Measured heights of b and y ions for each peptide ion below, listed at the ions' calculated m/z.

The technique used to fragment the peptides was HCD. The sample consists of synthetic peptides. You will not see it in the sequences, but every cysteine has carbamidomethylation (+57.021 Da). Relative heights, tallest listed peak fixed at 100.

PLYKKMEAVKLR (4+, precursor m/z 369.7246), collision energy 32
175.119 89 y1
208.653 5 y3++
211.144 29 b2
258.187 4 y4++
288.203 95 y2
293.705 12 y5++
358.227 4 y6++
368.230 5 y9+++
374.207 4 b3
416.298 100 y3
422.585 9 y10+++
423.747 12 y7++
460.279 10 y11+++
481.262 7 b8++
487.794 30 y8++
515.366 34 y4
551.842 36 y9++
586.404 51 y5
633.374 13 y10++
715.446 46 y6
846.487 62 y7
974.582 30 y8

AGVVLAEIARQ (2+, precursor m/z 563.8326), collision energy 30
129.066 5 b2
147.076 40 y1
228.134 56 b3
303.178 12 y2
327.203 27 b4
374.215 16 y3
440.287 10 b5
450.269 2 y8++
487.299 20 y4
511.324 4 b6
616.341 40 y5
640.366 3 b7
687.378 100 y6
753.451 3 b8
800.462 86 y7
824.488 2 b9
899.531 28 y8
980.589 6 b10

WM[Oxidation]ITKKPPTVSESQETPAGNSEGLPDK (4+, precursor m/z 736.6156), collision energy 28
147.113 17 y1
334.122 25 b2
359.193 50 y3
529.298 17 y5
542.767 92 y11++
593.291 8 y12++
620.645 8 b16+++
707.874 17 b12++
745.373 8 y7
751.390 17 b13++
804.444 8 b6
815.419 33 b14++
859.416 8 y8
879.940 58 b15++
916.437 42 y9
930.464 42 b16++
987.474 25 y10
1084.527 100 y11

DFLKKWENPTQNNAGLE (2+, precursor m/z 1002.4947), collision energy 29
148.060 25 y1
261.145 30 y2
263.103 100 b2
318.166 10 y3
376.187 40 b3
389.203 20 y4
503.246 15 y5
504.282 5 b4
617.289 30 y6
632.377 45 b5
694.354 10 b11++
745.348 15 y7
750.857 5 y13++
751.375 25 b12++
808.397 50 b13++
814.905 20 y14++
818.456 40 b6
843.915 50 b14++
871.447 20 y15++
872.426 45 b15++
928.968 50 b16++
943.448 100 y9
944.981 20 y16++
947.499 65 b7
1057.491 25 y10
1061.542 80 b8
1158.594 10 b9
1259.642 20 b10
1387.700 15 b11

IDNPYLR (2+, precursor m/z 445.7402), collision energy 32
175.119 37 y1
229.118 30 b2
274.663 19 y4++
288.203 10 y2
331.685 1 y5++
343.161 4 b3
451.266 15 y3
548.319 100 y4
662.362 87 y5
777.389 92 y6

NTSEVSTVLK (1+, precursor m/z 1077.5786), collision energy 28
216.098 31 b2
359.265 24 y3
432.173 69 b4
460.313 69 y4
531.241 85 b5
547.345 100 y5
618.273 24 b6
646.413 42 y6
719.321 41 b7
818.389 81 b8
862.488 27 y8
931.473 45 b9

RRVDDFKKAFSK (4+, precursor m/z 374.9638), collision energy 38
147.113 25 y1
157.108 9 b2++
234.145 37 y2
264.156 66 b4++
321.670 100 b5++
349.202 2 b8+++
372.881 3 b9+++
381.213 15 y3
395.204 4 b6++
452.250 16 y4
459.251 10 b7++
523.299 2 b8++
527.305 6 b4
580.345 5 y5
642.332 3 b5
789.400 5 b6

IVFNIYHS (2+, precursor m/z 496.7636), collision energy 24
213.160 35 b2
243.109 7 y2
360.228 2 b3
390.687 6 y6++
406.172 8 y3
440.222 2 y7++
474.271 3 b4
519.256 5 y4
633.299 12 y5
780.367 100 y6
879.436 16 y7

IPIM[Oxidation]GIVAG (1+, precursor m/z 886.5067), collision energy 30
211.144 24 b2
324.228 14 b3
471.264 34 b4
528.285 100 b5
641.369 75 b6
740.438 42 b7
773.423 22 y8
811.475 18 b8

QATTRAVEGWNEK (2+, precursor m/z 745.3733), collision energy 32
147.113 76 y1
276.155 58 y2
390.198 22 y3
633.299 82 y5
681.344 25 y12++
857.448 60 b8
914.469 67 b9
1100.548 100 b10
1214.591 22 b11
1343.634 31 b12

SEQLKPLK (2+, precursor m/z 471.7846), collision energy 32
147.113 48 y1
217.082 56 b2
260.197 13 y2
345.140 41 b3
357.250 100 y3
363.747 12 y6++
428.269 9 y7++
458.225 12 b4
485.345 36 y4
598.429 37 y5
683.372 8 b6
726.487 48 y6
796.456 9 b7
855.530 3 y7

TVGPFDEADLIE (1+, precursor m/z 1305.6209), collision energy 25
746.336 22 b7
817.373 24 b8
932.400 69 b9
1045.484 100 b10
1105.505 77 y10
1158.568 73 b11

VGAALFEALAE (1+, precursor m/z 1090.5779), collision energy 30
148.060 3 y1
157.097 4 b2
219.098 10 y2
228.134 22 b3
299.171 56 b4
412.255 69 b5
559.324 37 b6
679.330 6 y6
688.366 60 b7
759.404 100 b8
872.488 25 b9
943.525 6 b10

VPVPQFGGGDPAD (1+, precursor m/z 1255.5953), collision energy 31
197.128 11 b2
296.197 6 b3
302.135 32 y3
393.250 4 b4
417.162 3 y4
521.308 11 b5
531.205 3 y6
588.226 7 y7
668.377 13 b6
735.294 25 y8
782.420 4 b8
954.468 46 b10
960.406 100 y10
1059.474 4 y11
1122.558 5 b12
1156.527 7 y12